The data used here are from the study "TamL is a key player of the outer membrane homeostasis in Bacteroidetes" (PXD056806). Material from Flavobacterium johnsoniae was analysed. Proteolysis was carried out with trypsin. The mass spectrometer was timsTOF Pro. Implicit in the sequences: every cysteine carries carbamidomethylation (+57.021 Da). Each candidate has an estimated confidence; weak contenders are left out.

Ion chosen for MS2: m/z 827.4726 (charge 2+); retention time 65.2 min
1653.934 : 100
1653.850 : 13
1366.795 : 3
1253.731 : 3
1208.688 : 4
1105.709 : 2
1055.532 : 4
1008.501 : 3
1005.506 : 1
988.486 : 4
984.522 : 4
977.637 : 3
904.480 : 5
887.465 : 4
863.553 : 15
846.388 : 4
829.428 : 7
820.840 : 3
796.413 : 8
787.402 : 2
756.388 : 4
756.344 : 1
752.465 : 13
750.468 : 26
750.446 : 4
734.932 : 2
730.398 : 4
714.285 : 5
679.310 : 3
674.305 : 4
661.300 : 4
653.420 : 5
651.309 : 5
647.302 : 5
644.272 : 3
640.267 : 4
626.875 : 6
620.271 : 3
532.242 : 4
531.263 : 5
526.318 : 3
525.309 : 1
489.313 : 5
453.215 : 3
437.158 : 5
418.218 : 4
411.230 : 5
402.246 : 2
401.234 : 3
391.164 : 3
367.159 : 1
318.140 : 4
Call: SVTNFEILPKPPVGR
Match probability: 0.90
Modified residues: none
Mass error: +3.4 ppm
Share of listed intensity explained: 57%
Bond coverage: 6 of 14
Observed mass: 1652.931 Da
Marked peaks: 391.16 -> internal-NFE; 411.23 -> y4-17; 525.31 -> y5; 531.26 -> b5-18; 532.24 -> b5-17; 626.88 -> y11(2+); 653.42 -> y6; 661.30 -> b6-17; 750.47 -> y7; 863.55 -> y8; 887.47 -> b8-17; 904.48 -> b8; 984.52 -> b9-17; 1208.69 -> b11-18; 1366.80 -> y12; 1653.93 -> p